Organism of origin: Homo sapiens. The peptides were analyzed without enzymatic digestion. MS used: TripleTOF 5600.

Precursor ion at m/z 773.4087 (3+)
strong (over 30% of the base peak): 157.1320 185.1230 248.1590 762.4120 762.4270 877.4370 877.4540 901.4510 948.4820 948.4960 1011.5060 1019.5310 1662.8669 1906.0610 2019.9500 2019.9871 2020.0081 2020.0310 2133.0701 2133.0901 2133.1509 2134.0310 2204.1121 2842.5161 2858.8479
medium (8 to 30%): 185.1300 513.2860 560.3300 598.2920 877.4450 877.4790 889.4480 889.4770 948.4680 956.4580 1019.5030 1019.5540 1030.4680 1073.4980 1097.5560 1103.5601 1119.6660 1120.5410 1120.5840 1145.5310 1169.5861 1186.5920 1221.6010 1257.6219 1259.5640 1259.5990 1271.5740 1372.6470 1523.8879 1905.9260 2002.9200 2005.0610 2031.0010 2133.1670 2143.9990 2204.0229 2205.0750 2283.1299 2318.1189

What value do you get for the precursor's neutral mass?
By the relation M = (m/z − 1.00728) × 3, M is 2317.204 Da.

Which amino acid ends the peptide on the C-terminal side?
That is lysine (K).

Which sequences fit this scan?
IALNEDLRSWTAADMAAQITK
Estimated probability: 99%

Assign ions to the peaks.
1019.53 → y10
2134.03 → y19
248.16 → y2
948.48 → y9
1662.87 → y15
762.41 → y7
157.13 → a2
2205.08 → y20
185.13 → b2
877.45 → y8
560.33 → y5
2002.92 → y18-H2O
889.45 → y16^2
1120.58 → y11
1103.56 → y11-NH3

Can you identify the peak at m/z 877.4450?
m/z 877.4450 corresponds to y8, i.e. the last 8 residues (DMAAQITK), charge 1+.